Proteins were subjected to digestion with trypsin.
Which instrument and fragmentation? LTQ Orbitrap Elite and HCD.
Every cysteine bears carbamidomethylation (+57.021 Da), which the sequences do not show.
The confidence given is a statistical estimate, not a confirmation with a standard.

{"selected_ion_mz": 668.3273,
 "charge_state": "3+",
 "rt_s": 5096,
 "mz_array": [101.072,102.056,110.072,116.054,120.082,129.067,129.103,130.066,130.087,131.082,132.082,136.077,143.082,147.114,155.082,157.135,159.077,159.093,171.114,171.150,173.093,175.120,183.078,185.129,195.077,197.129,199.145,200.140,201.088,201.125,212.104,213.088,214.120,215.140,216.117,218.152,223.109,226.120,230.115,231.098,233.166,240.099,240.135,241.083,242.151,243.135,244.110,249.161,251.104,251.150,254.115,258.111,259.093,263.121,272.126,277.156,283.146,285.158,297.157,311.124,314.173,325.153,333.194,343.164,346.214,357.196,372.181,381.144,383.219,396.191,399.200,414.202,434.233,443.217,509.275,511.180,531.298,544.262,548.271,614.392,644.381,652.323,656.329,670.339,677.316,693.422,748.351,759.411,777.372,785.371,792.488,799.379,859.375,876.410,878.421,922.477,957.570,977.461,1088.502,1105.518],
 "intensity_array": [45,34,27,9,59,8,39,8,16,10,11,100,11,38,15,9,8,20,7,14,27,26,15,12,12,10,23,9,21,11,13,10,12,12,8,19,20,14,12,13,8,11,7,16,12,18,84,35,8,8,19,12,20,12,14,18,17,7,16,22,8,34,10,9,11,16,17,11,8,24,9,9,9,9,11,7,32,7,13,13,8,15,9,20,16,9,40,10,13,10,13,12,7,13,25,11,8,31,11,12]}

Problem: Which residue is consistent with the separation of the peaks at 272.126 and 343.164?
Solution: The residue matching the gap of 71.038 is alanine (A), residue mass 71.037.

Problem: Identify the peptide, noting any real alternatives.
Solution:
- EAAAALEEIQTQAENSEAK: confident, 99%

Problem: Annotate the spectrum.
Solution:
147.11,y1
218.15,y2
548.27,y5
677.32,y6
748.35,y7
876.41,y8
977.46,y9
1105.52,y10
201.09,b2
272.13,b3
343.16,b4
414.20,b5
656.33,b7
785.37,b8
129.10,y1-H2O
130.09,y1-NH3
200.14,y2-H2O
201.13,y2-NH3
1088.50,y10-NH3
544.26,y10-H2O++
183.08,b2-H2O
254.12,b3-H2O
325.15,b4-H2O
396.19,b5-H2O
509.28,b6-H2O
102.06,a1
173.09,a2
214.12,int. AAA
285.16,int. AAAA
314.17,int. ALE
372.18,int. LEE
443.22,int. ALEE
101.07,Imm-Q

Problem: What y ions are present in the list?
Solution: y1, y2, y5, y6, y7, y8, y9 and y10.